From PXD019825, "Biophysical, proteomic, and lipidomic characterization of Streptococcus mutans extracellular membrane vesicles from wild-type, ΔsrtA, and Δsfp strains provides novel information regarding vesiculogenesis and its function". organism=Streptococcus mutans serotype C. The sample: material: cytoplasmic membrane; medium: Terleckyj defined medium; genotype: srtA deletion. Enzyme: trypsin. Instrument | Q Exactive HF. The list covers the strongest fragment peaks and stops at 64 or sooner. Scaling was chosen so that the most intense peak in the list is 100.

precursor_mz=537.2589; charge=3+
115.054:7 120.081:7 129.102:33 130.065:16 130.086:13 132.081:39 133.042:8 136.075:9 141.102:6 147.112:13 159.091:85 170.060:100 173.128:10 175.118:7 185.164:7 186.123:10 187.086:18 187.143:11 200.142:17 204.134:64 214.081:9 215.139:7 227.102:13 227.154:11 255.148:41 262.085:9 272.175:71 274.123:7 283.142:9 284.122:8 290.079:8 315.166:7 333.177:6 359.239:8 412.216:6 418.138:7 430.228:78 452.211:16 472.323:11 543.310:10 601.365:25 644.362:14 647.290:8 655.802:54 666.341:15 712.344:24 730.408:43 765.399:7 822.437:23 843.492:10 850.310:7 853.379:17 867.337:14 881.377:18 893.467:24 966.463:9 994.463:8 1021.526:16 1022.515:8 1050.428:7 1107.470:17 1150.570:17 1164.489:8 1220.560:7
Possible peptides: no reliable match